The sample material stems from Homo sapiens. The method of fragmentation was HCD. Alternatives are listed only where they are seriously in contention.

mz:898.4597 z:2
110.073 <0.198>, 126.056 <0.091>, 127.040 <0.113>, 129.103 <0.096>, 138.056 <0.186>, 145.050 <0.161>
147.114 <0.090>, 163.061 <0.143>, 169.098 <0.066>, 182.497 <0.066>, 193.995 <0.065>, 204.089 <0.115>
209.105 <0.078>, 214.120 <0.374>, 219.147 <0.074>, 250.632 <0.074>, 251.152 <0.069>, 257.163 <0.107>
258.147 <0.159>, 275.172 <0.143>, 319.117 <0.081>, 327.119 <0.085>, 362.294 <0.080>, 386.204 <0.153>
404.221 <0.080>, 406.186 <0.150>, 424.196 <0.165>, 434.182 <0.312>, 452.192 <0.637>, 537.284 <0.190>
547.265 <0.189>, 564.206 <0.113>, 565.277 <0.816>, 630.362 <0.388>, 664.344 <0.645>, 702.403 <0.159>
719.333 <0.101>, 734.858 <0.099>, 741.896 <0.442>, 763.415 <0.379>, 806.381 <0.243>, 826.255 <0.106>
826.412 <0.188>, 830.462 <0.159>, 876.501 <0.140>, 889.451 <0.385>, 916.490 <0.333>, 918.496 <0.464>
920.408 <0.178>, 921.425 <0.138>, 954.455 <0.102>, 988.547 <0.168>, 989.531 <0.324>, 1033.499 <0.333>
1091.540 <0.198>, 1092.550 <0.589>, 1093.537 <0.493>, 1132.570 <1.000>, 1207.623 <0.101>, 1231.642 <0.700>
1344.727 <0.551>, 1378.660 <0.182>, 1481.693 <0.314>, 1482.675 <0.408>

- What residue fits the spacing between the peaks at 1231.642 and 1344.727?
  Subtraction gives 113.085, which matches the residue mass of leucine or isoleucine (L/I) (113.084).

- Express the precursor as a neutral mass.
  In daltons, 1794.905, from (m/z − 1.00728) × 2.

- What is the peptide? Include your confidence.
  ENAHLVVINSWEEQK (prob. 0.99)

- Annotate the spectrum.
  147.114: y1
275.172: y2
404.221: y3
719.333: y5
806.381: y6
920.408: y7
1033.499: y8
1132.570: y9
1231.642: y10
1344.727: y11
452.192: b4
565.277: b5
664.344: b6
763.415: b7
876.501: b8
129.103: y1-H2O
257.163: y2-H2O
258.147: y2-NH3
386.204: y3-H2O
434.182: b4-H2O
547.265: b5-H2O
424.196: a4
537.284: a5
889.451: parent-H2O 2+
209.105: int(AH)
251.152: int(HL)
110.073: imm(H)

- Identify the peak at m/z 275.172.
  m/z 275.172 is labelled y2, which refers to the last 2 residues (QK), charge 1+.

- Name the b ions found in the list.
  b4, b5, b6, b7 and b8.

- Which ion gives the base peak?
  The ion y9 accounts for m/z 1132.570: the last 9 residues (VINSWEEQK), charge 1+.